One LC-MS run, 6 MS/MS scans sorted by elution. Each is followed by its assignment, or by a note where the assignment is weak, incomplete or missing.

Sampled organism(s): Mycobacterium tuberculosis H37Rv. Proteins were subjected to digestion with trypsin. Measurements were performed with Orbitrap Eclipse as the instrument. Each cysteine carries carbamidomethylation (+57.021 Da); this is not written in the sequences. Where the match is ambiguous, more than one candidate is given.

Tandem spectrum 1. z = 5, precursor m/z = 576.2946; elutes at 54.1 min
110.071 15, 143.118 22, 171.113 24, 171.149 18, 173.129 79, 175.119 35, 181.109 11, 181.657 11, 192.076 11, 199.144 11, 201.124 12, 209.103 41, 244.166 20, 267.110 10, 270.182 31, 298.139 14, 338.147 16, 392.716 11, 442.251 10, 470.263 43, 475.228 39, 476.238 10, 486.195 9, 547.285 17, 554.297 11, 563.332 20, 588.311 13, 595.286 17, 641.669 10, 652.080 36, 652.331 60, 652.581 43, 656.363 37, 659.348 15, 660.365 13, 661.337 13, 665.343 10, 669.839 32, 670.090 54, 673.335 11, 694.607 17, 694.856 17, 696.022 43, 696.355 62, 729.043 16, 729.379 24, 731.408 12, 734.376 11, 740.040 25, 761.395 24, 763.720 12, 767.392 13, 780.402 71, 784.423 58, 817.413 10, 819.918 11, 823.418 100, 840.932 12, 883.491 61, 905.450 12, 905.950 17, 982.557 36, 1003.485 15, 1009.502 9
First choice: TVAHEGPVYQRPVARPDTQDALNADR via the M+1 peak [very high, 99%]
Protein match: Phosphoribosylformylglycinamidine synthase subunit PurL (purL, P9WHL7)
Peak annotations: y1 175.119, y4 475.228, y5 588.311, y6 659.348, y9 1003.485, y15^2 819.918, y17^3 641.669, y18^3 696.022, y19^3 729.043, y20^3 761.395, y21^3 780.402, y22^3 823.418, b2 201.124, b6 595.286, b20^3 740.040, b21^3 763.720, a2 173.129, a3 244.166, internal-AHE 338.147, imm. H 110.071, y18^3+i 696.355, y19^3+i 729.379

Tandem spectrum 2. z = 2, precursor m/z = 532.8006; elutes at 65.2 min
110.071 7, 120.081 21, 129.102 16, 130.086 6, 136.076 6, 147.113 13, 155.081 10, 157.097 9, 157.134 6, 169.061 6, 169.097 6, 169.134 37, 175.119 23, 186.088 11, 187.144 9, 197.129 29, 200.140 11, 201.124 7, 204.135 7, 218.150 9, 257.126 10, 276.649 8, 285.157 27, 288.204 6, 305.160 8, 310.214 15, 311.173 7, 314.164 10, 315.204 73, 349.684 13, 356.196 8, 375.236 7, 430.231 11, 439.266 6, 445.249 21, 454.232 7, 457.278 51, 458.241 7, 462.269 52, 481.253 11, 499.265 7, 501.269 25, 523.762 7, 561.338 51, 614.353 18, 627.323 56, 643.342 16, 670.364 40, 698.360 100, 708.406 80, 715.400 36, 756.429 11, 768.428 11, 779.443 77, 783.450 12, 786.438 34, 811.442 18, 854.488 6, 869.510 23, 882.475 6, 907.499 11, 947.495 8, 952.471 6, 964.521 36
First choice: VGQAFVSSLR via the M+1 peak [very high, 99%]
Protein match: Phospholipase Culp4 (cut4, O06319)
Peak annotations: y1 175.119, y2 288.204, y3 375.236, y4 462.269, y5 561.338, y6 708.406, y7 779.443, y8 907.499, y9 964.521, b2 157.097, b3 285.157, b4 356.196, y9-NH3 947.495, a2 129.102, internal-GQA 257.126, imm. F 120.081

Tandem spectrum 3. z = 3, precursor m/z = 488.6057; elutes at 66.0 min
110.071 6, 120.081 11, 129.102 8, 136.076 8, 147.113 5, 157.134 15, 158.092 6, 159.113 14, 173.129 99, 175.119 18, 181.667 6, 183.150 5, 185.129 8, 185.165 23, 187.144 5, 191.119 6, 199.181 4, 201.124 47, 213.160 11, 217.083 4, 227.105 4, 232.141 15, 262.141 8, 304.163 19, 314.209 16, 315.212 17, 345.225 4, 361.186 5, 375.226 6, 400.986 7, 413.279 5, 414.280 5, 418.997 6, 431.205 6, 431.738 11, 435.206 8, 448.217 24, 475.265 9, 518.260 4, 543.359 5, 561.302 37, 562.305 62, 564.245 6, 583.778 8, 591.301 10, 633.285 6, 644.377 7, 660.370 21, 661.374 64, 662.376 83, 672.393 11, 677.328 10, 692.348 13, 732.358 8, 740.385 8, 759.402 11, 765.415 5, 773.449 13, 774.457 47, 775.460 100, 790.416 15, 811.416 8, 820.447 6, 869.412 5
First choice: KLSTLEVTSEIDK via the M+1 peak [moderate, 80%]; none of these [very low, 20%]
Peak annotations: y1 147.113, y2 262.141, y3 375.226, y5 591.301, y6 692.348, b5 543.359, b6 672.393, y1-H2O 129.102

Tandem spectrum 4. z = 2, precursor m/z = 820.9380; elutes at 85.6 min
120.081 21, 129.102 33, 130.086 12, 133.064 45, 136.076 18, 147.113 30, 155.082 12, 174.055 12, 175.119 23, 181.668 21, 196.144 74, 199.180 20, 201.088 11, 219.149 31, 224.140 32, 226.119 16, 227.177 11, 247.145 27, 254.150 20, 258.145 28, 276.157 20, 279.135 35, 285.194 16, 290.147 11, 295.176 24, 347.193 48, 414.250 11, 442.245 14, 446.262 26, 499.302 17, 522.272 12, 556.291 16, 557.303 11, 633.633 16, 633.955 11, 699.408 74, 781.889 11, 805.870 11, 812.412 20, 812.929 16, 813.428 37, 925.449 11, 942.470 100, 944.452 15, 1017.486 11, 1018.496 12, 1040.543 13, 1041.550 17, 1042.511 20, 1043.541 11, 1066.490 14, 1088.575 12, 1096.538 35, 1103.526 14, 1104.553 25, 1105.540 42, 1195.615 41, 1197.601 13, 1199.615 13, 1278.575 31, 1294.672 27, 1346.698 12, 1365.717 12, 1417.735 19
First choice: not identified

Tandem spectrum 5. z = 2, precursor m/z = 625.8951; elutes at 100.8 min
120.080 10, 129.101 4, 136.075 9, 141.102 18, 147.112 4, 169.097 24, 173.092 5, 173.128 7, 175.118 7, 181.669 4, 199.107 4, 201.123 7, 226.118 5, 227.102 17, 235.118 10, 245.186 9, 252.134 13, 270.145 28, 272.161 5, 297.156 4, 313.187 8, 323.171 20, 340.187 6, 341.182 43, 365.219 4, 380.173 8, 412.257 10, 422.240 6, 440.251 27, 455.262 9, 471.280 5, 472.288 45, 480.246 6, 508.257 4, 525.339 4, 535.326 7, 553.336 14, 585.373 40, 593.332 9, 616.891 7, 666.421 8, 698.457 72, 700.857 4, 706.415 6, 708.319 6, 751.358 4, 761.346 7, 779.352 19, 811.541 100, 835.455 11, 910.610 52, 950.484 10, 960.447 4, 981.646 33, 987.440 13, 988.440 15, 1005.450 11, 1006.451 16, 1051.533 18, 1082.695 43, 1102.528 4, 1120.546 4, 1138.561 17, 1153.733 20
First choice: PATAVLLLPSLR [very high, 99%]
Precursor error: -0.1 ppm; Protein match: Probable helicase HelZ (helZ, I6YCF3)
Peak annotations: y1 175.118, y4 472.288, y5 585.373, y6 698.457, y7 811.541, y8 910.610, y9 981.646, y10 1082.695, y11 1153.733, b2 169.097, b3 270.145, b4 341.182, b5 440.251, b6 553.336, b7 666.421, y4-NH3 455.262, b3-H2O 252.134, b4-H2O 323.171, b5-H2O 422.240, b6-H2O 535.326, a2 141.102, a4 313.187, a5 412.257, a6 525.339, p-H2O^2 616.891, internal-AT 173.092, internal-SL-CO 173.128, internal-SL 201.123, internal-TAV 272.161

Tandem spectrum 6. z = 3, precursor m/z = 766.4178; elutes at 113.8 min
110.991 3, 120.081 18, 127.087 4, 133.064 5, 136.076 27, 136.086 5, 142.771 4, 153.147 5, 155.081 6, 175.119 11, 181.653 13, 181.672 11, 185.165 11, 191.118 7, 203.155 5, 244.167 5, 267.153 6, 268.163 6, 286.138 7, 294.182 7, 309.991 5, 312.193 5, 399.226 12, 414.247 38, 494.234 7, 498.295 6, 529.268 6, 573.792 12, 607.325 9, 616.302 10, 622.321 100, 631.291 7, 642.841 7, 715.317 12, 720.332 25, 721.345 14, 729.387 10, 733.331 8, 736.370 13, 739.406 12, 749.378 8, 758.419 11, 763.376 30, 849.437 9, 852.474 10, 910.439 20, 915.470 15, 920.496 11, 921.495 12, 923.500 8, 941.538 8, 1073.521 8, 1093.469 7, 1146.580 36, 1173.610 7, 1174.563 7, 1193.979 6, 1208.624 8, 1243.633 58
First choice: VIDAVATSLALPPEALELTW(diox)R [high, 85%]; none of these [very low, 15%]
Precursor error: +0.0 ppm; Protein match: Methyl-branched alkylpyrone synthesis polyketide synthase-like Pks11 (pks11, P9WPF3)
Peak annotations: y1 175.119, y3 494.234, y4 607.325, y5 736.370, y6 849.437, y7 920.496, y9 1146.580, y9^2 573.792, y10 1243.633, y10^2 622.321, b4 399.226, b5 498.295, b10 941.538, b8-H2O 739.406, b9-H2O 852.474, a2 185.165, y7+i 921.495